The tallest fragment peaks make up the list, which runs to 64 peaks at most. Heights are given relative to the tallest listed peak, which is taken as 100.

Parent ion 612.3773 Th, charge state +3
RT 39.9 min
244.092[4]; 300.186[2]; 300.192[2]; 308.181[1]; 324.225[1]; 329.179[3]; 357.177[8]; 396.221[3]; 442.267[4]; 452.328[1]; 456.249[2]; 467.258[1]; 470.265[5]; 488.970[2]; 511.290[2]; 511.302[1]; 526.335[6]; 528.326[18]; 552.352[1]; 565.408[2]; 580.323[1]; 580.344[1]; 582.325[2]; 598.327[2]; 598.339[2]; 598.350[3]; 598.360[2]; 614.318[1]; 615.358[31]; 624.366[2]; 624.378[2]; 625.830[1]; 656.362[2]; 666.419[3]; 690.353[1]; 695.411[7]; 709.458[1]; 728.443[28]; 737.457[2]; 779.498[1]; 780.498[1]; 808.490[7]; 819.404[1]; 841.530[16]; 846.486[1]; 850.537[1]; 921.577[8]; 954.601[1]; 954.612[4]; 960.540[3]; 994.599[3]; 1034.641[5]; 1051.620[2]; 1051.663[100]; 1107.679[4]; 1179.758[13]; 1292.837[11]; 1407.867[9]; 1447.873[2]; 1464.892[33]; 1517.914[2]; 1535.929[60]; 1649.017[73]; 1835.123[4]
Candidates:
#1 SVLAGDLKPIIISPQKR (secure)
Mods: none
Elemental formula: C83H147N23O23
Calculated monoisotopic mass: 1834.1040 Da
Precursor mass error: +3.3 ppm
Bond coverage: 12 of 16
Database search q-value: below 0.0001
Protein: Thiol-activated cytolysin (D1632_06060, A0A3M7L8V3)
Location: 100-116
Precursor neutral mass: 1834.110 Da
Order taken from the database: S1-V2, P14-R17
Annotated peaks:
  244.092 int AGD
  300.192 b3
  308.181 y5^2+
  357.177 int LAGD
  511.302 y4-17
  526.335 y9^2+
  528.326 y4
  598.327 y5-17
  615.358 y5
  656.362 b7
  728.443 y6
  841.530 y7
  954.612 y8
  994.599 b10
  1034.641 y9-17
  1051.663 y9
  1107.679 b11
  1179.758 y10
  1292.837 y11
  1407.867 y12
  1447.873 y13-17
  1464.892 y13
  1517.914 y14-18
  1535.929 y14
  1649.017 y15
  1835.123 precursor

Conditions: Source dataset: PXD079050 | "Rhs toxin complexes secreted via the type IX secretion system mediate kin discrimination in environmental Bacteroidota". Organism of origin: Chryseobacterium nematophagum. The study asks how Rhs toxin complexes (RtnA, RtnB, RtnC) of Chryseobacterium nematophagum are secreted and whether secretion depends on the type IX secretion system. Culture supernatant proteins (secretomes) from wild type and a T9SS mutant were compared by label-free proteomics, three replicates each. Sample conditions: material: culture supernatant (secreted proteins); genotype: wild type; time: overnight culture; extract: TCA precipitation. Proteins were subjected to digestion with trypsin. Measured on timsTOF HT.